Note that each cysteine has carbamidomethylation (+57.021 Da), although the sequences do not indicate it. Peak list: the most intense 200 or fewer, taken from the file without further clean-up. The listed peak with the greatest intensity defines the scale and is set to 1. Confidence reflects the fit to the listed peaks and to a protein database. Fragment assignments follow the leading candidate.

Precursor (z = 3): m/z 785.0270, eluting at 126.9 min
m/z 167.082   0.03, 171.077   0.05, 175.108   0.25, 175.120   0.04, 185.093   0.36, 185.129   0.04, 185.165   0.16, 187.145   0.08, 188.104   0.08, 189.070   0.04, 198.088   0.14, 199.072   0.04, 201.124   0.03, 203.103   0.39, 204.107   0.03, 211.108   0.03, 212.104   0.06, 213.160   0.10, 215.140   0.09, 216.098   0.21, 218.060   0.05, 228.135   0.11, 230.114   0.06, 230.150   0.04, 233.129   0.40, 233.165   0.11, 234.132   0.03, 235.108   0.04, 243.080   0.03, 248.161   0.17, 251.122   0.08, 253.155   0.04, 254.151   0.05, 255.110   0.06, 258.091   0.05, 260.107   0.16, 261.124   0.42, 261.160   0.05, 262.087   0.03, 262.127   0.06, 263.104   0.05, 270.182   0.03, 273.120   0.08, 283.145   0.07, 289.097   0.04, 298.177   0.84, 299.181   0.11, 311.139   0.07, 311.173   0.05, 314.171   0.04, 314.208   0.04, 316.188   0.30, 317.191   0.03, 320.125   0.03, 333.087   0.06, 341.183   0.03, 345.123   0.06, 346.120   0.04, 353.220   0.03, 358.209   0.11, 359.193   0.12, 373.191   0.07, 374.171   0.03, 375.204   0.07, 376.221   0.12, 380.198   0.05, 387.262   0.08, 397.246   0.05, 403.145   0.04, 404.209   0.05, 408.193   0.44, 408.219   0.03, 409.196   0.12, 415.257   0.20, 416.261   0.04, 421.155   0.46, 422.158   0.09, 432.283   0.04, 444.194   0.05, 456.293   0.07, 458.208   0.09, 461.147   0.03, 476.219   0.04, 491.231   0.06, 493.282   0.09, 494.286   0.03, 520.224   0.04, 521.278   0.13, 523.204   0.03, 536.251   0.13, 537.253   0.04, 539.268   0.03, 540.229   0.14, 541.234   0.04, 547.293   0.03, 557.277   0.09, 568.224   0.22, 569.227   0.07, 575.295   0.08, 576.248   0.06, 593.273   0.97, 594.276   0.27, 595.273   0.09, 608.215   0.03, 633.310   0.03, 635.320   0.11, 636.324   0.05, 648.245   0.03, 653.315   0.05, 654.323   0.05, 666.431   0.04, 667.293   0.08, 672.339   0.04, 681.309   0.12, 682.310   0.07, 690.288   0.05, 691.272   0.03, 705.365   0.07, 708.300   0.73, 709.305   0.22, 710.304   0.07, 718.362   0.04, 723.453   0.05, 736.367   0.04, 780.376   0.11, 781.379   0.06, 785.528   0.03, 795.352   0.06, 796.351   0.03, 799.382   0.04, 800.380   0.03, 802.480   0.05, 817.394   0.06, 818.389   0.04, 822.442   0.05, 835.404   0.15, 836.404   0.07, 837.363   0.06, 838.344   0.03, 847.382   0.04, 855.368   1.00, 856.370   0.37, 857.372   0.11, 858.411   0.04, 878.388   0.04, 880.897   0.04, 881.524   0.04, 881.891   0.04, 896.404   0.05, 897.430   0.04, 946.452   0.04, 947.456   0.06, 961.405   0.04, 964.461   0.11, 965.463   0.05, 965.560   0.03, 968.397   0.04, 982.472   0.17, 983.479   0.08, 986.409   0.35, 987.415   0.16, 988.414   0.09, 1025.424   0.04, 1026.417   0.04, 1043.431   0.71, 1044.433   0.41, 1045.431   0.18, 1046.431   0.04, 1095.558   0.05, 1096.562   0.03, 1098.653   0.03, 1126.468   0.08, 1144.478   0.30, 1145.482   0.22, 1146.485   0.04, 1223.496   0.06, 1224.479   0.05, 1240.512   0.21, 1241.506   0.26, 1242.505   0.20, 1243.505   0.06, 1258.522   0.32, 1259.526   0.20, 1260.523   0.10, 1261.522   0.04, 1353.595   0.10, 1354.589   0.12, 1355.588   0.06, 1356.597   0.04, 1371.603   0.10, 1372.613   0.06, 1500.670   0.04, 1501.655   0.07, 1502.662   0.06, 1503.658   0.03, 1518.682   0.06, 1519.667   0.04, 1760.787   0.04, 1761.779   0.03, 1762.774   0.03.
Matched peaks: 248.16 y2 | 376.22 y3 | 536.25 y4 | 593.27 y5 | 708.30 y6 | 855.37 y7 | 986.41 y8 | 1043.43 y9 | 1144.48 y10 | 1258.52 y11 | 1371.60 y12 | 1518.68 y13 | 203.10 b2 | 316.19 b3 | 415.26 b4 | 672.34 b6 | 835.40 b7 | 982.47 b8 | 1095.56 b9 | 230.15 y2-H2O | 358.21 y3-H2O | 359.19 y3-NH3 | 576.25 y5-NH3 | 690.29 y6-H2O | 691.27 y6-NH3 | 837.36 y7-H2O | 838.34 y7-NH3 | 968.40 y8-H2O | 1025.42 y9-H2O | 1126.47 y10-H2O | 1240.51 y11-H2O | 1241.51 y11-NH3 | 1353.60 y12-H2O | 1354.59 y12-NH3 | 1500.67 y13-H2O | 1501.66 y13-NH3 | 880.90 y15-H2O^2 | 961.41 y16-NH3^2 | 185.09 b2-H2O | 298.18 b3-H2O | 397.25 b4-H2O | 557.28 b5-H2O | 817.39 b7-H2O | 964.46 b8-H2O | 175.11 a2 | 387.26 a4 | 185.17 internal-IV-CO | 187.15 internal-TI-CO | 188.10 internal-NT-CO | 189.07 internal-GM | 198.09 internal-NT-H2O | 212.10 internal-QT-H2O | 213.16 internal-IV | 215.14 internal-TI | 216.10 internal-NT | 218.06 internal-GC | 228.14 internal-IN | 230.11 internal-QT | 233.13 internal-PY-CO | 233.17 internal-FI-CO | 235.11 internal-FD-CO | 255.11 internal-NTG-H2O | 258.09 internal-CP | 260.11 internal-VC | 261.12 internal-PY | 261.16 internal-FI | 263.10 internal-FD | 273.12 internal-NTG | 283.15 internal-YF-CO | 289.10 internal-CQ | 311.14 internal-YF | 314.21 internal-TIV | 320.13 internal-FDG | 333.09 internal-DGC | 346.12 internal-GCQ | 373.19 internal-IVC | 375.20 internal-FIN | 408.19 internal-PYF | 421.16 internal-CPY | 461.15 internal-DGCQ | 520.22 internal-VCPY | 521.28 internal-PYFI | 568.22 internal-CPYF | 635.32 internal-PYFIN | 736.37 internal-PYFINT | 204.11 b2 isotope | 234.13 internal-PY-CO isotope | 262.13 internal-PY isotope | 299.18 b3-H2O isotope | 317.19 b3 isotope | 409.20 internal-PYF isotope | 416.26 b4 isotope | 422.16 internal-CPY isotope | 537.25 y4 isotope | 569.23 internal-CPYF isotope | 594.28 y5 isotope | 595.27 y5 2nd isotope | 636.32 internal-PYFIN isotope | 709.31 y6 isotope | 710.30 y6 2nd isotope | 836.40 b7 isotope | 856.37 y7 isotope | 857.37 y7 2nd isotope | 965.46 b8-H2O isotope | 983.48 b8 isotope | 987.42 y8 isotope | 988.41 y8 2nd isotope | 1044.43 y9 isotope | 1045.43 y9 2nd isotope | 1046.43 y9 3rd isotope | 1096.56 b9 isotope | 1145.48 y10 isotope | 1146.49 y10 2nd isotope | 1242.51 y11-NH3 isotope | 1243.51 y11-NH3 2nd isotope | 1259.53 y11 isotope | 1260.52 y11 2nd isotope | 1261.52 y11 3rd isotope | 1355.59 y12-NH3 isotope | 1356.60 y12-NH3 2nd isotope | 1372.61 y12 isotope | 1502.66 y13-NH3 isotope | 1503.66 y13-NH3 2nd isotope
Best candidate: TTIVCPYFINTGMFDGCQTK [confident, 99%]
Modified residues: only the fixed ones | Elemental formula: C103H157N25O32S3 | Calculated monoisotopic mass: 2352.0589 Da | Error: +0.1 ppm | Bonds covered: 16 of 19 | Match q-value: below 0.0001 | Source protein: Epidermal retinal dehydrogenase 2 (LOC127370060, A0A8P4K722) | Protein's organism: Dicentrarchus labrax | Order taken from the database: C5-P6, T19-K20

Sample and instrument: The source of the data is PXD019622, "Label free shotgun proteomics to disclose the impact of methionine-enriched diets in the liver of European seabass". Organism: Dicentrarchus labrax. European seabass juveniles were fed plant-based diets with four dietary methionine levels (0.77%, 1%, 1.36% and 1.66% w/w; 1% is the reference diet) for 85 days in triplicate tanks. Liver proteomes of three fish per tank (nine per diet) were compared by label-free shotgun proteomics to assess the hepatic response to methionine supplementation. Sample details: material: liver; time: 85 days of feeding. Protease used: trypsin. Analysis was carried out on Q Exactive.